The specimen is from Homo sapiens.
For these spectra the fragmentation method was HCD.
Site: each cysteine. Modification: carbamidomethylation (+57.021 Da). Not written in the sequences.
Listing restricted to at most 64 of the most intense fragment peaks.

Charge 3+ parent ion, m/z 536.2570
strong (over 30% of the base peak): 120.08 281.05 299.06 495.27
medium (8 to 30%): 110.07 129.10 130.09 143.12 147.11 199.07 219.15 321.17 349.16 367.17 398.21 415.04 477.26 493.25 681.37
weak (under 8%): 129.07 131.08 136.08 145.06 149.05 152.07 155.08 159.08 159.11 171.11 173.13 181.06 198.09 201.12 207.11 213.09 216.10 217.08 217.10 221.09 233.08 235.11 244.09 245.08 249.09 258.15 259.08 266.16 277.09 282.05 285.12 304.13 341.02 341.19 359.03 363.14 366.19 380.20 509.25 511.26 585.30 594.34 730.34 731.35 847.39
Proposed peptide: M(+15.99)ESISAGSFSVPGGHK
Posterior probability: 0.90
Other possibilities: -
Mods: oxidation on M1; Elemental formula: C68H107N19O24S; Theoretical neutral mass: 1605.7457 Da; Mass error: +2.2 ppm; Bonds covered: 7 of 15; Organism: Homo sapiens; Residues the ladder does not order: M1-E2, S3-F9, G14-H15
Ions assigned:
110.07 → imm H
120.08 → imm F
129.10 → y1-H2O
130.09 → y1-NH3
147.11 → y1
198.09 → int SAG-H2O
213.09 → b2-CH4SO
216.10 → int SAG
249.09 → a2
259.08 → b2-H2O
266.16 → y2-H2O
277.09 → b2
341.19 → y3
349.16 → int PGGH
380.20 → y4-H2O
398.21 → y4
495.27 → y5
594.34 → y6
681.37 → y7